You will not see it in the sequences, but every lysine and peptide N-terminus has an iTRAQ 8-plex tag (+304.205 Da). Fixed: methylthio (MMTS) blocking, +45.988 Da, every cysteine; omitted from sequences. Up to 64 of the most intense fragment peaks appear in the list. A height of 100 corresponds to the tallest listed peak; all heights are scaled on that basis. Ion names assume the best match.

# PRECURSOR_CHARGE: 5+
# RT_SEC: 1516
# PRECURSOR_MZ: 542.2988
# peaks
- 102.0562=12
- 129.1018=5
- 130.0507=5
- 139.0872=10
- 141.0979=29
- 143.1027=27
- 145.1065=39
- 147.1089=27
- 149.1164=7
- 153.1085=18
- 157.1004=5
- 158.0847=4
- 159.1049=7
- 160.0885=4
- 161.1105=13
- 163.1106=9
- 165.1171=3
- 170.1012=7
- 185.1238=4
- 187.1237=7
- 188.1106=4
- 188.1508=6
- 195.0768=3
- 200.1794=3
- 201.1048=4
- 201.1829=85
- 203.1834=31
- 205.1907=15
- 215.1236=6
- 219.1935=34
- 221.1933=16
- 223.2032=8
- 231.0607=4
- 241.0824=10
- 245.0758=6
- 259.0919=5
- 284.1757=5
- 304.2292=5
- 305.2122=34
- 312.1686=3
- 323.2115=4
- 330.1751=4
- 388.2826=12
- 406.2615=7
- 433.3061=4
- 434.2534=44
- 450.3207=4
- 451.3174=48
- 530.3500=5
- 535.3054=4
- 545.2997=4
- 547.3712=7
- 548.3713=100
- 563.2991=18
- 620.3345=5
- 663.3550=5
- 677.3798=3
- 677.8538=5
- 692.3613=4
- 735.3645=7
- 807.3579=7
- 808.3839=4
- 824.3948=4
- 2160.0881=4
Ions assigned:
m/z 102.0562: imm(E)
m/z 305.2122: cleaved tag
m/z 406.2615: a1+
m/z 433.3061: y1-H2O+
m/z 434.2534: b1+
m/z 451.3174: y1+
m/z 535.3054: a2+
m/z 548.3713: y2+
m/z 563.2991: b2+
m/z 620.3345: b5++
m/z 677.3798: internal EDK
m/z 677.8538: b6++
m/z 735.3645: b7++
m/z 807.3579: b4+
m/z 2160.0881: b10+
Candidate peptides:
1) EEEDKDDEEKPK (confidence 99%)
Elemental formula: C88[13C]28H191N27[15N]4O41 | Matched intensity: 36% | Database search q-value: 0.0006 | Neutral mass: 2706.458 Da | Order not fixed by the main ion series: E3-D4, E8-K10

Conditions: The sample comes from Homo sapiens. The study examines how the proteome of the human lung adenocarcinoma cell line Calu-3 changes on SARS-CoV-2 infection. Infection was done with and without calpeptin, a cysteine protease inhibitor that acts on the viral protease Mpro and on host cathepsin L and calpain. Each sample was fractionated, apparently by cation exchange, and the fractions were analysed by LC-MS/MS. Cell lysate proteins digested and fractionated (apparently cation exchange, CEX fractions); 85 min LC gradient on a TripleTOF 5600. Conditions of this sample: strain: Calu-3; material: cells. Proteolysis: trypsin. Instrument used: TripleTOF 5600.